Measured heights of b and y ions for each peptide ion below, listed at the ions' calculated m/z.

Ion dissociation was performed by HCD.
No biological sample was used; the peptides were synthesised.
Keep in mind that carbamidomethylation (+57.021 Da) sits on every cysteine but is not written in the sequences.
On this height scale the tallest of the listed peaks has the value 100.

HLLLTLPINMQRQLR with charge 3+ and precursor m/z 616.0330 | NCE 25
175.119	2	y1
251.150	34	b2
346.229	3	b6^2
364.234	6	b3
477.318	4	b4
578.324	5	y9^2
685.390	16	y11^2
691.450	2	b6
741.932	27	y12^2
798.474	100	y13^2
831.462	5	y6
855.016	21	y14^2

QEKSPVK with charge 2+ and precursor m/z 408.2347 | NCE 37
147.113	100	y1
246.181	11	y2
343.234	25	y3
430.266	25	y4
558.361	10	y5
669.357	3	b6
687.404	4	y6

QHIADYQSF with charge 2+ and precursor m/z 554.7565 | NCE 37
166.086	100	y1
253.118	37	y2
266.125	13	b2
283.140	22	b5^2
379.209	10	b3
565.273	12	b5
728.336	8	b6

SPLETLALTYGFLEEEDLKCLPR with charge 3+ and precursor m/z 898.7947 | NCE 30
175.119	46	y1
185.092	100	b2
272.172	61	y2
298.176	92	b3
385.256	37	y3
427.219	68	b4
528.266	51	b5
545.286	85	y4
641.350	19	b6
673.381	43	y5
701.356	20	y11^2
712.388	18	b7
774.890	18	y12^2
786.465	43	y6
803.401	68	y13^2
884.932	78	y14^2
901.492	60	y7
935.456	70	y15^2
991.998	72	y16^2
1027.517	67	y17^2
1030.535	67	y8
1084.059	27	y18^2
1134.583	36	y19^2
1159.578	60	y9
1288.620	72	y10
1401.704	55	y11
1605.794	37	y13

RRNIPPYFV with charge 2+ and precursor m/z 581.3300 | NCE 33
118.086	13	y1
265.155	57	y2
319.198	27	b5^2
367.725	49	b6^2
427.252	8	b3
449.256	56	b7^2
522.791	39	b8^2
525.271	18	y4
540.336	32	b4
622.324	100	y5
897.505	23	b7
1005.552	9	y8

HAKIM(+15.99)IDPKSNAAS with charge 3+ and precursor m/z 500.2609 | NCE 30
106.050	48	y1
177.087	24	y2
209.103	20	b2
248.124	2	y3
299.163	3	b5^2
337.198	6	b3
337.677	2	y7^2
355.705	7	b6^2
413.218	100	b7^2
461.744	4	b8^2
525.792	26	b9^2
569.308	31	b10^2
577.294	23	y6
597.318	9	b5
626.329	9	b11^2
645.840	3	y12^2
661.848	32	b12^2
674.347	38	y7
681.358	6	y13^2
697.366	23	b13^2
710.402	5	b6
789.374	3	y8
825.429	39	b7
902.458	2	y9

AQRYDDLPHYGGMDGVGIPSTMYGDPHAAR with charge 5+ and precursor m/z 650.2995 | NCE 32
175.119	11	y1
227.630	9	y4^2
246.156	5	y2
276.156	68	y5^2
317.193	13	y3
356.204	2	b3
434.868	20	y12^3
443.712	10	y8^2
454.252	10	y4
509.232	5	y9^2
548.762	15	b9^2
551.305	97	y5
559.756	10	y10^2
603.272	8	y11^2
630.294	7	b10^2
634.294	14	b5
649.300	3	b18^3
651.798	62	y12^2
658.805	5	b11^2
666.332	6	y6
687.315	16	b12^2
708.340	2	y13^2
723.353	32	y7
744.344	3	b21^3
749.321	27	b6
752.836	9	b13^2
810.349	19	b14^2
838.860	77	b15^2
862.405	29	b7
872.410	4	y17^2
886.417	34	y8
888.394	21	b16^2
916.905	100	b17^2
959.458	9	b8
973.447	11	b18^2
1017.457	11	y9
1096.517	10	b9
1118.505	8	y10
1205.537	9	y11
1259.580	4	b10

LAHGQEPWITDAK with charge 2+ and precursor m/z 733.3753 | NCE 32
147.113	27	y1
218.150	68	y2
322.187	53	b3
333.177	21	y3
367.185	4	b7^2
367.198	4	y6^2
379.209	13	b4
434.225	50	y4
460.225	5	b8^2
507.267	14	b5
516.767	4	b9^2
547.309	20	y5
567.291	5	b10^2
624.804	3	b11^2
636.310	41	b6
641.315	96	y11^2
660.323	11	b12^2
676.833	17	y12^2
733.388	100	y6
830.441	51	y7
919.442	21	b8
959.483	11	y8
1032.526	8	b9
1087.542	10	y9
1144.563	52	y10
1248.601	7	b11
1281.622	6	y11

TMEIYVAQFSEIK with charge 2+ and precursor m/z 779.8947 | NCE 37
147.113	16	y1
233.095	99	b2
260.197	25	y2
362.138	100	b3
389.239	8	y3
475.222	11	b4
476.271	35	y4
623.340	31	y5
638.285	2	b5
751.398	17	y6
822.436	56	y7
921.504	34	y8
1084.567	41	y9
1197.651	11	y10
1326.694	8	y11

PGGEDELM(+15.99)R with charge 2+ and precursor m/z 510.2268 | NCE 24
155.081	53	b2
175.119	16	y1
212.103	16	b3
322.154	11	y2
341.146	37	b4
433.190	3	y7^2
435.238	20	y3
456.173	53	b5
461.700	6	y8^2
564.281	46	y4
585.215	7	b6
679.308	42	y5
698.299	5	b7
808.351	9	y6
845.335	4	b8
865.372	48	y7
922.393	100	y8

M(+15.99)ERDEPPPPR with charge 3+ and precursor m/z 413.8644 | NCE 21
175.119	4	y1
185.116	1	y3^2
233.642	16	y4^2
272.172	6	y2
274.610	3	b4^2
277.085	1	b2
282.169	67	y5^2
339.132	30	b5^2
369.224	64	y3
387.658	66	b6^2
433.186	1	b3
436.184	6	b7^2
466.277	100	y4
482.254	3	y8^2
484.711	1	b8^2
546.775	3	y9^2
548.213	6	b4
563.330	22	y5
677.256	83	b5
692.373	1	y6
774.309	11	b6

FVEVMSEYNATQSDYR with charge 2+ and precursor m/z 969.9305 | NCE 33
175.119	13	y1
247.144	90	b2
338.182	91	y2
376.187	100	b3
453.209	5	y3
475.255	28	b4
540.241	16	y4
606.296	3	b5
668.300	14	y5
693.328	2	b6
732.807	1	y12^2
769.348	27	y6
822.370	3	b7
840.385	24	y7
954.428	39	y8
985.434	1	b8
1099.476	2	b9
1117.491	48	y9
1170.514	1	b10
1246.533	21	y10
1333.566	67	y11
1464.606	46	y12
1563.674	14	y13
1692.717	8	y14